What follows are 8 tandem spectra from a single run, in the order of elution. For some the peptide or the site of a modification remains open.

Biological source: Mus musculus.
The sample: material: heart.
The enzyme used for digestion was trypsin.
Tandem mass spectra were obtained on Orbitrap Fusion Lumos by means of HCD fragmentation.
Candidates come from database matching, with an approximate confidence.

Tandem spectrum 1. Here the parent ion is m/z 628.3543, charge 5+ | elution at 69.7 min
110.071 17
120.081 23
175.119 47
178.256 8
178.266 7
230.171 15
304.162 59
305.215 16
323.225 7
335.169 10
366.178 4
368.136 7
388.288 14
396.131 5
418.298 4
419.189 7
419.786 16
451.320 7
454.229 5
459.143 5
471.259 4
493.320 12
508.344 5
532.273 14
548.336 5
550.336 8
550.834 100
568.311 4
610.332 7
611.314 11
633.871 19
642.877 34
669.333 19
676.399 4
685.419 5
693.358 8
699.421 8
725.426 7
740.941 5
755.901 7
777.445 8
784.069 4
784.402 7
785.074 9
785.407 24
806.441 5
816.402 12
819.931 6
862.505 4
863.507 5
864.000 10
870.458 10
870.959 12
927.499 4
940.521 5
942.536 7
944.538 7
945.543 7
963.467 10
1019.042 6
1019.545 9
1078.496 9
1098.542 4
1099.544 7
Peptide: [TMTpro]-TK[TMTpro]FDPSLTQK[TMTpro]DFFHLDER isolated at M+1
Probability: 99%
Bond coverage: 15 of 17
Source protein: Alpha-2-antiplasmin (Serpinf2, Q61247)
Protein positions: 243-260
Order not fixed by the main ion series: T1-K2, P5-S6
Annotated peaks:
110.071 17 immonium H
120.081 23 immonium F
175.119 47 y1
178.256 8 ?
178.266 7 ?
230.171 15 ?
304.162 59 y2
305.215 16 tag ion
323.225 7 ?
335.169 10 y5^2
366.178 4 int. HLD
368.136 7 ?
388.288 14 ?
396.131 5 ?
418.298 4 ?
419.189 7 y3
419.786 16 b2^2
451.320 7 ?
454.229 5 ?
459.143 5 ?
471.259 4 ?
493.320 12 b3^2
508.344 5 ?
532.273 14 y4
548.336 5 int. K[TMTpro]D
550.336 8 ?
550.834 100 b4^2
568.311 4 ?
610.332 7 ?
611.314 11 ?
633.871 19 b6-18^2
642.877 34 b6^2
669.333 19 y5
676.399 4 int. QK[TMTpro]D
685.419 5 ?
693.358 8 ?
699.421 8 b7^2
725.426 7 b11^3
740.941 5 b8-18^2
755.901 7 y9^2
777.445 8 int. TQK[TMTpro]D
784.069 4 ?
784.402 7 ?
785.074 9 ?
785.407 24 ?
806.441 5 ?
816.402 12 y6
819.931 6 y10^2
862.505 4 ?
863.507 5 ?
864.000 10 ?
870.458 10 y11^2
870.959 12 y11^2 13C
927.499 4 ?
940.521 5 ?
942.536 7 ?
944.538 7 ?
945.543 7 ?
963.467 10 y7
1019.042 6 y14^2
1019.545 9 y14^2 13C
1078.496 9 y8
1098.542 4 ?
1099.544 7 ?

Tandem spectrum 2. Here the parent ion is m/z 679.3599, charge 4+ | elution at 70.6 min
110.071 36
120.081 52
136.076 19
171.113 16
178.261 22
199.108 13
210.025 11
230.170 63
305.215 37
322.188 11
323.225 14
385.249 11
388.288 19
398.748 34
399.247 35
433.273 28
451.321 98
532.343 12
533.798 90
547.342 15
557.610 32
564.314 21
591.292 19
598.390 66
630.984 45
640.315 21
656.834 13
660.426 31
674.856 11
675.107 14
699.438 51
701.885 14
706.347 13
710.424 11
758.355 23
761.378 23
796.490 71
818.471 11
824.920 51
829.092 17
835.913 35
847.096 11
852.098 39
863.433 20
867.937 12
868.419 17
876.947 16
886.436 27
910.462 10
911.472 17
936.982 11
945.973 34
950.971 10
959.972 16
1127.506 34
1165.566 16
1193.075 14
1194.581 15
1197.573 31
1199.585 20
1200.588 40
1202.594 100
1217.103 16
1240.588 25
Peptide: [TMTpro]-QMYGK[TMTpro]GEMDTFPTFK[TMTpro] with a sodium ion in place of a proton (+21.982 Da) (unlocalised)
Probability: 90%
Source protein: ATP synthase peripheral stalk subunit F6, mitochondrial (Atp5pf, P97450)
Protein positions: 80-94
Annotated peaks:
110.071 36 ?
120.081 52 immonium F
136.076 19 immonium Y
171.113 16 ?
178.261 22 ?
199.108 13 ?
210.025 11 ?
230.170 63 ?
305.215 37 tag ion
322.188 11 ?
323.225 14 ?
385.249 11 ?
388.288 19 ?
398.748 34 y4^2
399.247 35 ?
433.273 28 b1
451.321 98 y1
532.343 12 ?
533.798 90 ?
547.342 15 ?
557.610 32 ?
564.314 21 b2
591.292 19 ?
598.390 66 y2
630.984 45 ?
640.315 21 ?
656.834 13 y8^2
660.426 31 ?
674.856 11 parent-18^4
675.107 14 parent-17^4
699.438 51 y3
701.885 14 b7^2
706.347 13 ?
710.424 11 ?
758.355 23 ?
761.378 23 ?
796.490 71 y4
818.471 11 ?
824.920 51 ?
829.092 17 ?
835.913 35 b9^2
847.096 11 ?
852.098 39 ?
863.433 20 ?
867.937 12 ?
868.419 17 ?
876.947 16 ?
886.436 27 b10^2
910.462 10 ?
911.472 17 ?
936.982 11 ?
945.973 34 ?
950.971 10 b11-18^2
959.972 16 b11^2
1127.506 34 ?
1165.566 16 ?
1193.075 14 ?
1194.581 15 ?
1197.573 31 ?
1199.585 20 ?
1200.588 40 ?
1202.594 100 ?
1217.103 16 ?
1240.588 25 ?

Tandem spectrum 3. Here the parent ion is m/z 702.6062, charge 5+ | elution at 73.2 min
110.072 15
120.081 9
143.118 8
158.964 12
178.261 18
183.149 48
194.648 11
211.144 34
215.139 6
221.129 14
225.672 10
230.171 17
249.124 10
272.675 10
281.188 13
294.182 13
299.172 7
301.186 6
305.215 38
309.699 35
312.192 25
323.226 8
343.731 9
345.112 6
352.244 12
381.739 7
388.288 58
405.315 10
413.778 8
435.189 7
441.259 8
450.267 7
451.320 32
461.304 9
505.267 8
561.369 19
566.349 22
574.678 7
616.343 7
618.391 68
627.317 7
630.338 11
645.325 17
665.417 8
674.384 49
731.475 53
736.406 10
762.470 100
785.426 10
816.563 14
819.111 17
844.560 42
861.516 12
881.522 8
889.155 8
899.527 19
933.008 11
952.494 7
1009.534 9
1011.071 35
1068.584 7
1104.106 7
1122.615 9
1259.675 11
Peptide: K[TMTpro]QGLLPLTFADPSDYNK[TMTpro]IHPVDK[TMTpro]
Probability: 99%
Error: +1.0 ppm
Bond coverage: 15 of 22
Source protein: Aconitate hydratase, mitochondrial (Aco2, Q99KI0)
Protein positions: 701-723
Order not fixed by the main ion series: K1-Q2, P6-L7, P12-D14, Y15-I18
Annotated peaks:
110.072 15 immonium H
120.081 9 immonium F
143.118 8 ?
158.964 12 ?
178.261 18 ?
183.149 48 int. LP-28
194.648 11 ?
211.144 34 int. LP
215.139 6 int. LT
221.129 14 int. TF-28
225.672 10 ?
230.171 17 ?
249.124 10 int. TF
272.675 10 b2-17^2
281.188 13 b2^2
294.182 13 int. PLT-18
299.172 7 int. QGL
301.186 6 b3-17^2
305.215 38 tag ion
309.699 35 b3^2
312.192 25 int. PLT
323.226 8 ?
343.731 9 ?
345.112 6 ?
352.244 12 ?
381.739 7 y4^2
388.288 58 ?
405.315 10 a1
413.778 8 b5-18^2
435.189 7 int. TFAD
441.259 8 y5-18^2
450.267 7 y5^2
451.320 32 y1
461.304 9 ?
505.267 8 ?
561.369 19 b2
566.349 22 y2
574.678 7 y9^3
616.343 7 ?
618.391 68 b3
627.317 7 ?
630.338 11 ?
645.325 17 int. PLTFAD
665.417 8 y3
674.384 49 y12^3
731.475 53 b4
736.406 10 y14^3
762.470 100 y4
785.426 10 y15^3
816.563 14 a5
819.111 17 y16^3
844.560 42 b5
861.516 12 y9^2
881.522 8 y5-18
889.155 8 y18^3
899.527 19 y5
933.008 11 ?
952.494 7 ?
1009.534 9 int. PSDYNK[TMTpro]
1011.071 35 y12^2
1068.584 7 y13^2
1104.106 7 y14^2
1122.615 9 ?
1259.675 11 ?

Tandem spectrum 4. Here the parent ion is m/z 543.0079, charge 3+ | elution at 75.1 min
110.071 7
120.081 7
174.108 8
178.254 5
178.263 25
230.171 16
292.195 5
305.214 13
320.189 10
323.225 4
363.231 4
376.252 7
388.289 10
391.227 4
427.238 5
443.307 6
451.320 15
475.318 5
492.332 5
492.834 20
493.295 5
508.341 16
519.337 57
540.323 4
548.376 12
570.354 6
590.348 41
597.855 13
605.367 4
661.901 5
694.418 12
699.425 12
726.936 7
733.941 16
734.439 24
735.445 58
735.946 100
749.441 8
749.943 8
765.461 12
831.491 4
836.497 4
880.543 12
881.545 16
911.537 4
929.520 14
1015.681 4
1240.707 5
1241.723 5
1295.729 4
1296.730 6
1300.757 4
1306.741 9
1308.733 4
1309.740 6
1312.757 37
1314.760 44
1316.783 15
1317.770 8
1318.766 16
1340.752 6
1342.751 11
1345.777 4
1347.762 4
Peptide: [TMTpro]-AVDLQILPK[TMTpro] + a sodium ion in place of a proton (+21.982 Da) (site open)
Probability: 30%
Annotated peaks:
110.071 7 ?
120.081 7 ?
174.108 8 ?
178.254 5 ?
178.263 25 ?
230.171 16 ?
292.195 5 ?
305.214 13 tag ion
320.189 10 ?
323.225 4 ?
363.231 4 ?
376.252 7 b1
388.289 10 ?
391.227 4 ?
427.238 5 ?
443.307 6 ?
451.320 15 y1
475.318 5 b2
492.332 5 ?
492.834 20 ?
493.295 5 ?
508.341 16 y6^2
519.337 57 ?
540.323 4 ?
548.376 12 y2
570.354 6 ?
590.348 41 ?
597.855 13 ?
605.367 4 ?
661.901 5 ?
694.418 12 ?
699.425 12 ?
726.936 7 ?
733.941 16 ?
734.439 24 ?
735.445 58 ?
735.946 100 ?
749.441 8 ?
749.943 8 ?
765.461 12 ?
831.491 4 ?
836.497 4 ?
880.543 12 ?
881.545 16 ?
911.537 4 ?
929.520 14 ?
1015.681 4 y6
1240.707 5 ?
1241.723 5 ?
1295.729 4 ?
1296.730 6 ?
1300.757 4 ?
1306.741 9 ?
1308.733 4 ?
1309.740 6 ?
1312.757 37 ?
1314.760 44 ?
1316.783 15 ?
1317.770 8 ?
1318.766 16 ?
1340.752 6 ?
1342.751 11 ?
1345.777 4 ?
1347.762 4 ?

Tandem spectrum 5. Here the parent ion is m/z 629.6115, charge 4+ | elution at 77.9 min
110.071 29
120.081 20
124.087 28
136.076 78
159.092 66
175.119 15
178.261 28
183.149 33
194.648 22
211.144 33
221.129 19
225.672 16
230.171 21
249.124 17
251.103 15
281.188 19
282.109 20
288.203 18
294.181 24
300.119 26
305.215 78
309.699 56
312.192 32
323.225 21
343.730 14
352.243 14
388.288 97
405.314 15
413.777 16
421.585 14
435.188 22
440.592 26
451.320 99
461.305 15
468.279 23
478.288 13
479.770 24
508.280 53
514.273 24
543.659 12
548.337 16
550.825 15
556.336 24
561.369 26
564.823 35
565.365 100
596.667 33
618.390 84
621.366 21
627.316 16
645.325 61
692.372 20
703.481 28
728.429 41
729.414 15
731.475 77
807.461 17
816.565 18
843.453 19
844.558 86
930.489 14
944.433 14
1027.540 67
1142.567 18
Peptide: K[TMTpro]QGLLPLTFADPSDYNK[TMTpro]
Probability: 75%
Could also be: [TMTpro]-KQGLLPLTFADPSDYNK[TMTpro] (prob. 10%)
Localization is not certain.
Source protein: Aconitate hydratase, mitochondrial (Aco2, Q99KI0)
Protein positions: 701-717
Annotated peaks under the best match:
110.071 29 ?
120.081 20 immonium F
124.087 28 ?
136.076 78 immonium Y
159.092 66 ?
175.119 15 ?
178.261 28 ?
183.149 33 int. LP-28
194.648 22 ?
211.144 33 int. LP
221.129 19 int. TF-28
225.672 16 ?
230.171 21 ?
249.124 17 int. TF
251.103 15 ?
281.188 19 b2^2
282.109 20 int. DPS-18
288.203 18 ?
294.181 24 int. PLT-18
300.119 26 int. DPS
305.215 78 tag ion
309.699 56 b3^2
312.192 32 int. PLT
323.225 21 ?
343.730 14 ?
352.243 14 ?
388.288 97 ?
405.314 15 a1
413.777 16 b5-18^2
421.585 14 ?
435.188 22 int. TFAD
440.592 26 ?
451.320 99 y1
461.305 15 ?
468.279 23 ?
478.288 13 ?
479.770 24 ?
508.280 53 ?
514.273 24 y6^2
543.659 12 ?
548.337 16 y2-17
550.825 15 ?
556.336 24 ?
561.369 26 b2
564.823 35 ?
565.365 100 y2
596.667 33 ?
618.390 84 b3
621.366 21 ?
627.316 16 ?
645.325 61 int. PLTFAD
692.372 20 ?
703.481 28 a4
728.429 41 y3
729.414 15 ?
731.475 77 b4
807.461 17 ?
816.565 18 a5
843.453 19 y4
844.558 86 b5
930.489 14 y5
944.433 14 ?
1027.540 67 y6
1142.567 18 y7

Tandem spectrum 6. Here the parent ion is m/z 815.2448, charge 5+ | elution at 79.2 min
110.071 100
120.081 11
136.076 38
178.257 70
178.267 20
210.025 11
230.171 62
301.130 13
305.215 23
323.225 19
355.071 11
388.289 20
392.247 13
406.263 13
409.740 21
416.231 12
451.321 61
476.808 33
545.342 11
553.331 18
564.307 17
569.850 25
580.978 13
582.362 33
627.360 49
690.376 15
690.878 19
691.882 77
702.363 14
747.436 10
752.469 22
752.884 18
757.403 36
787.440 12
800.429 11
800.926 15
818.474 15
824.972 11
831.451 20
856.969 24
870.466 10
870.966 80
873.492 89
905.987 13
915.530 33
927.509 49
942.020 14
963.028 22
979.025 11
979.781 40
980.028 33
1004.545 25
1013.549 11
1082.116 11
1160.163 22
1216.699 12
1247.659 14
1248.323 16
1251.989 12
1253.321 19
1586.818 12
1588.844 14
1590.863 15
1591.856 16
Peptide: [TMTpro]-SQK[TMTpro]WDEMNILATYHPADK[TMTpro]DYGLMK[TMTpro] isolated at M+1
Probability: 99%
Bond coverage: 18 of 23
Source protein: Protein phosphatase inhibitor 2 (Ppp1r2, Q9DCL8)
Protein positions: 45-68
Order not fixed by the main ion series: Q2-K3, N8-I9, D17-D19, G21-L22
Annotated peaks:
110.071 100 immonium H
120.081 11 ?
136.076 38 immonium Y
178.257 70 ?
178.267 20 ?
210.025 11 ?
230.171 62 ?
301.130 13 int. YH
305.215 23 tag ion
323.225 19 ?
355.071 11 ?
388.289 20 ?
392.247 13 b1
406.263 13 ?
409.740 21 ?
416.231 12 ?
451.321 61 y1
476.808 33 b3^2
545.342 11 ?
553.331 18 ?
564.307 17 ?
569.850 25 b4^2
580.978 13 ?
582.362 33 y2
627.360 49 b5^2
690.376 15 ?
690.878 19 ?
691.882 77 b6^2
702.363 14 ?
747.436 10 ?
752.469 22 y4
752.884 18 ?
757.403 36 b7^2
787.440 12 ?
800.429 11 ?
800.926 15 ?
818.474 15 ?
824.972 11 y9^2
831.451 20 int. PADK[TMTpro]D
856.969 24 ?
870.466 10 ?
870.966 80 b9^2
873.492 89 y10^2
905.987 13 ?
915.530 33 y5
927.509 49 b10^2
942.020 14 y11^2
963.028 22 b11^2
979.025 11 ?
979.781 40 ?
980.028 33 ?
1004.545 25 b12-18^2
1013.549 11 b12^2
1082.116 11 ?
1160.163 22 ?
1216.699 12 ?
1247.659 14 b16^2
1248.323 16 ?
1251.989 12 ?
1253.321 19 ?
1586.818 12 ?
1588.844 14 ?
1590.863 15 ?
1591.856 16 ?

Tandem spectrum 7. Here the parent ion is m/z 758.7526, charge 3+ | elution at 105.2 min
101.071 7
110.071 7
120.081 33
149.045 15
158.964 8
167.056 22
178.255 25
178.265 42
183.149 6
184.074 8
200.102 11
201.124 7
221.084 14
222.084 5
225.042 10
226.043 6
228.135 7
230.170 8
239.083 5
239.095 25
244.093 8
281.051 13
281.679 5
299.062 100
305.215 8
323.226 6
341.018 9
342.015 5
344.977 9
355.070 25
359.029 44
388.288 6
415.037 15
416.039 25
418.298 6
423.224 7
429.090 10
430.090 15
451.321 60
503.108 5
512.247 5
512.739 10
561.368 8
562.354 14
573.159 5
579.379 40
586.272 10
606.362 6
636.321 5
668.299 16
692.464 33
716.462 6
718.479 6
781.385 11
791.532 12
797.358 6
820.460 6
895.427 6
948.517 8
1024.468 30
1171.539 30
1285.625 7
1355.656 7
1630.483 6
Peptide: DLSSHQLNEFLAQVLQK[TMTpro]
Probability: 99%
Error: +0.8 ppm
Bond coverage: 10 of 16
Source protein: Leukotriene A-4 hydrolase (Lta4h, P24527)
Protein positions: 494-510
Order not fixed by the main ion series: D1-Q6, L11-A12
Annotated peaks:
101.071 7 immonium Q
110.071 7 immonium H
120.081 33 immonium F
149.045 15 ?
158.964 8 ?
167.056 22 ?
178.255 25 ?
178.265 42 ?
183.149 6 ?
184.074 8 ?
200.102 11 ?
201.124 7 a2
221.084 14 ?
222.084 5 ?
225.042 10 ?
226.043 6 ?
228.135 7 ?
230.170 8 ?
239.083 5 ?
239.095 25 ?
244.093 8 ?
281.051 13 ?
281.679 5 y2-17^2
299.062 100 ?
305.215 8 tag ion
323.226 6 ?
341.018 9 ?
342.015 5 ?
344.977 9 ?
355.070 25 ?
359.029 44 ?
388.288 6 ?
415.037 15 ?
416.039 25 ?
418.298 6 ?
423.224 7 ?
429.090 10 ?
430.090 15 ?
451.321 60 y1
503.108 5 ?
512.247 5 ?
512.739 10 b9^2
561.368 8 y2-18
562.354 14 y2-17
573.159 5 ?
579.379 40 y2
586.272 10 b10^2
606.362 6 ?
636.321 5 ?
668.299 16 b6
692.464 33 y3
716.462 6 ?
718.479 6 ?
781.385 11 b7
791.532 12 y4
797.358 6 ?
820.460 6 ?
895.427 6 b8
948.517 8 ?
1024.468 30 b9
1171.539 30 b10
1285.625 7 ?
1355.656 7 b12
1630.483 6 ?

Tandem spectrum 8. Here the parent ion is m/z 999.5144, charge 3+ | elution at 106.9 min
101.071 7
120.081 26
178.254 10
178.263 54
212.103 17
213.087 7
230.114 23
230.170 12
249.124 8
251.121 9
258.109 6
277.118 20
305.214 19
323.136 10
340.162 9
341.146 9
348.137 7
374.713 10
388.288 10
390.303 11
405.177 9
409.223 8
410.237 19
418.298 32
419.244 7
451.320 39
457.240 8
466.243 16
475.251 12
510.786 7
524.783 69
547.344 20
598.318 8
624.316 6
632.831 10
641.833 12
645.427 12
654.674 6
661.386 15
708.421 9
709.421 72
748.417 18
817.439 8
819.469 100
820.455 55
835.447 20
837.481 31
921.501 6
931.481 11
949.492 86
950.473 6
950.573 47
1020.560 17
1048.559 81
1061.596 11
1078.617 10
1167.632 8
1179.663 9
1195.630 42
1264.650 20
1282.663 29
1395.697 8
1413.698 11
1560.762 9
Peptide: [TMTpro]-IEGGSSNVFSMFEQTQIQE[Dehydrated]FK[TMTpro]
Probability: 90%
Error: -1.1 ppm
Bond coverage: 17 of 20
Order not fixed by the main ion series: E13-Q14, E19-F20
Annotated peaks:
101.071 7 immonium Q
120.081 26 immonium F
178.254 10 ?
178.263 54 ?
212.103 17 int. QT-18
213.087 7 ?
230.114 23 int. QT
230.170 12 ?
249.124 8 int. FE-28
251.121 9 ?
258.109 6 int. EQ
277.118 20 int. FE
305.214 19 tag ion
323.136 10 ?
340.162 9 ?
341.146 9 ?
348.137 7 ?
374.713 10 ?
388.288 10 ?
390.303 11 a1
405.177 9 int. FEQ
409.223 8 ?
410.237 19 y4-18^2
418.298 32 b1
419.244 7 y4^2
451.320 39 y1
457.240 8 ?
466.243 16 ?
475.251 12 ?
510.786 7 ?
524.783 69 ?
547.344 20 b2
598.318 8 ?
624.316 6 ?
632.831 10 ?
641.833 12 ?
645.427 12 ?
654.674 6 ?
661.386 15 b4
708.421 9 ?
709.421 72 y3
748.417 18 b5
817.439 8 b6-18
819.469 100 y4-18
820.455 55 y4-17
835.447 20 b6
837.481 31 y4
921.501 6 a7
931.481 11 b7-18
949.492 86 b7
950.473 6 ?
950.573 47 y5
1020.560 17 a8
1048.559 81 b8
1061.596 11 y6-17
1078.617 10 y6
1167.632 8 a9
1179.663 9 y7
1195.630 42 b9
1264.650 20 b10-18
1282.663 29 b10
1395.697 8 b11-18
1413.698 11 b11
1560.762 9 b12